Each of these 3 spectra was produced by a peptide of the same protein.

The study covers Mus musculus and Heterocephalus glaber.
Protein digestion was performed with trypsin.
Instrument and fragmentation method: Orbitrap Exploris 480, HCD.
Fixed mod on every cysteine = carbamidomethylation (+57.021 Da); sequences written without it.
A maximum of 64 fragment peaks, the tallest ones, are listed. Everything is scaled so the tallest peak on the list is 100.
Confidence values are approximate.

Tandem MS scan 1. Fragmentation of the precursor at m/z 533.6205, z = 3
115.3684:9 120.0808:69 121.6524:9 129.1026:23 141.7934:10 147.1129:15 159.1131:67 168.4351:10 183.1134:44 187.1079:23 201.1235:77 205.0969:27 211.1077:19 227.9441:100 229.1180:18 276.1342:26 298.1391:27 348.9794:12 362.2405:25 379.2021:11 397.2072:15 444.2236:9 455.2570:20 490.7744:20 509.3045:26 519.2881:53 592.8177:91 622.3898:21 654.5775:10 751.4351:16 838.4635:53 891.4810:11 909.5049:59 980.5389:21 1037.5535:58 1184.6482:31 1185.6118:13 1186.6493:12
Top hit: EVSVFGAASELFSKK, very high, 99%
Ions assigned: 120.0808 is immonium F, 129.1026 is y1-H2O, 147.1129 is y1, 159.1131 is internal VS-CO, 187.1079 is internal VS, 201.1235 is a2, 205.0969 is internal FG, 211.1077 is b2-H2O, 229.1180 is b2, 276.1342 is internal FGA, 298.1391 is b3-H2O, 362.2405 is y3, 397.2072 is b4-H2O, 455.2570 is y8^2+, 490.7744 is y9^2+, 509.3045 is y4, 519.2881 is y10^2+, 592.8177 is y11^2+, 622.3898 is y5, 751.4351 is y6, 838.4635 is y7, 891.4810 is y8-H2O, 909.5049 is y8, 980.5389 is y9, 1037.5535 is y10, 1184.6482 is y11

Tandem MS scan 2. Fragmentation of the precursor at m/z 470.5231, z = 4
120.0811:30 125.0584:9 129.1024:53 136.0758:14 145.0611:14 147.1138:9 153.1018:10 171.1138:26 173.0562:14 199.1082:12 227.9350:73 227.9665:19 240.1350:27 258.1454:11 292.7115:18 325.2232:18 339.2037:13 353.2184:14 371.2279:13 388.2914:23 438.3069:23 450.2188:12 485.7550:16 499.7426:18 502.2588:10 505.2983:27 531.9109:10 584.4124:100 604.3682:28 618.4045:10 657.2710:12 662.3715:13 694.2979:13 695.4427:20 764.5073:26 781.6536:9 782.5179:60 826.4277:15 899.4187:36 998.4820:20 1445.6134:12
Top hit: DGLQNEKNVVPTPVKIK, very high, 99%
Ions assigned: 129.1024 is y1-H2O, 145.0611 is a2, 147.1138 is y1, 171.1138 is internal GL, 173.0562 is b2, 199.1082 is internal PT, 258.1454 is a3, 292.7115 is y5^2+, 325.2232 is internal PVK, 388.2914 is y3, 438.3069 is internal PVKI, 450.2188 is b8^2+, 499.7426 is b9^2+, 584.4124 is y5, 657.2710 is b6, 764.5073 is y7-H2O, 782.5179 is y7, 899.4187 is b8, 998.4820 is b9

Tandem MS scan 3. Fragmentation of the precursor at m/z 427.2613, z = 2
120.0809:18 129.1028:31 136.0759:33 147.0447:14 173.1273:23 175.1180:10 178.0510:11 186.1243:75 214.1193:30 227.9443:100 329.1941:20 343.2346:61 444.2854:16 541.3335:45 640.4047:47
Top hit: NVVPTPVK, very high, 99%
Ions assigned: 129.1028 is y1-H2O, 186.1243 is a2, 214.1193 is b2, 343.2346 is y3, 444.2854 is y4, 541.3335 is y5, 640.4047 is y6

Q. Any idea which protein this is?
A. Hydroxymethylglutaryl-CoA lyase, mitochondrial (Hmgcl, G5BHY0, Heterocephalus glaber).

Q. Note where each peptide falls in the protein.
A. DGLQNEKNVVPTPVKIK (42-58), NVVPTPVK (49-56), EVSVFGAASELFSKK (123-137).

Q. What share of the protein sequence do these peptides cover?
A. Covered: 32 of 325 residues = 10%.